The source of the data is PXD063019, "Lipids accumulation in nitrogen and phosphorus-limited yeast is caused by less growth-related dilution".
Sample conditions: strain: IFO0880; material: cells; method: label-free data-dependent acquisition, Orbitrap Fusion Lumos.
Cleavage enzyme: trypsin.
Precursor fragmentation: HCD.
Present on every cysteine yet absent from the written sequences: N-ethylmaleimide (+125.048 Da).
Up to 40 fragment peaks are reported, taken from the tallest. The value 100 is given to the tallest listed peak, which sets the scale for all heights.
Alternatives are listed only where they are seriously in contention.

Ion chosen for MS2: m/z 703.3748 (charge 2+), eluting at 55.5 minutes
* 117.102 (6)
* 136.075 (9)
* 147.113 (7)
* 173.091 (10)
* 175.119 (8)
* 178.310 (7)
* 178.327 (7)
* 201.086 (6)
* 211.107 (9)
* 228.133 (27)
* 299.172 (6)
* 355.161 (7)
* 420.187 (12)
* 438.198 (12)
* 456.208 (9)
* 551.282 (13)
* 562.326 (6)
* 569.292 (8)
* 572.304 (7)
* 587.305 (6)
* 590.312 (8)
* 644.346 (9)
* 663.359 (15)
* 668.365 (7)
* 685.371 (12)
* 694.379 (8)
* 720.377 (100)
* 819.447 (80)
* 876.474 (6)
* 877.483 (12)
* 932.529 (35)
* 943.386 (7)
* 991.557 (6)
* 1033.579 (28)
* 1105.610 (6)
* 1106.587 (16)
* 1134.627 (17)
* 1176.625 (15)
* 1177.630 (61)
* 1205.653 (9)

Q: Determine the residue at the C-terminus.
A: That is arginine (R).

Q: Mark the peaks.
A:
mz,ion
173.091,a2
175.119,y1
201.086,b2
355.161,b4-18
456.208,b5-18
569.292,b6-18
587.305,b6
663.359,y6
668.365,b7-18
720.377,y7
819.447,y8
932.529,y9
1033.579,y10
1134.627,y11
1205.653,y12

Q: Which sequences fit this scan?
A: EAATTLVGFQAAAR
Assignment confidence: very high
Other candidates: none in contention